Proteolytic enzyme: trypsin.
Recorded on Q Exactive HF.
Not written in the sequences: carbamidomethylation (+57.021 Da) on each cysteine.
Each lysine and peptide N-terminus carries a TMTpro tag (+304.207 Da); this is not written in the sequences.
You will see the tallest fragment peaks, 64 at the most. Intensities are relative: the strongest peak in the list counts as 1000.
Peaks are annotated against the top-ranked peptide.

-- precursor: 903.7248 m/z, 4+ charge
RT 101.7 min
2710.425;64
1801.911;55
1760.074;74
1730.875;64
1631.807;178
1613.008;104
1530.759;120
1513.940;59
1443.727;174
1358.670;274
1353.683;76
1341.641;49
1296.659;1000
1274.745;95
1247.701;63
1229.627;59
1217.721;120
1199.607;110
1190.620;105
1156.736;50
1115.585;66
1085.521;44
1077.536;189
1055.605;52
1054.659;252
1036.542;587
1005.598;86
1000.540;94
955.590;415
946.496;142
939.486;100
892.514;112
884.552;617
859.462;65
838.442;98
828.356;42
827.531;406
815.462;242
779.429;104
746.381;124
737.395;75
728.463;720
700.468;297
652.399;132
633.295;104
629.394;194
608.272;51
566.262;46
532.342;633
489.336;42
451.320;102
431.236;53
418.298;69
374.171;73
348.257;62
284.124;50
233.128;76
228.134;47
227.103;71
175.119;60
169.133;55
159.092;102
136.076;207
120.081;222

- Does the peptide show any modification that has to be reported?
  No.

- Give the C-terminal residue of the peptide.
  It is arginine (R).

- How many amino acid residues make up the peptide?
  Residues: 31.

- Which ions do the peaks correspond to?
  - y1, 175.119
- y7, 737.395
- y8, 838.442
- y9, 939.486
- y10, 1036.542
- y11, 1199.607
- y12, 1296.659
- y13, 1443.727
- y14, 1530.759
- y15, 1631.807
- y16, 1730.875
- y17, 1801.911
- b1, 418.298
- b2, 532.342
- b3, 629.394
- b4, 728.463
- b5, 827.531
- b6, 884.552
- b7, 955.590
- b8, 1054.659
- b9, 1217.721
- b10, 1274.745
- a4, 700.468
- PE internal, 227.103
- VGA internal, 228.134
- GPE internal, 284.124
- PEF internal, 374.171
- PEFYA internal, 608.272
- F immonium, 120.081
- Y immonium, 136.076

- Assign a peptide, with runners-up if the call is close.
  LNPVVGAVYGPEFYAVTSFPYPTTGTAVAYR, 0.99
Further peaks fit a co-eluting peptide: ALYYWNNEYIMSLISDNAAR, 3+, precursor 904.45. Ions: y4 431.236, b2 489.336, y6 633.295, b3 652.399, y7 746.381, b4 815.462, y8 859.462, y9 946.496, y10 1077.536, b6 1115.585, y11 1190.620, b7 1229.627, y12 1353.683, b8 1358.670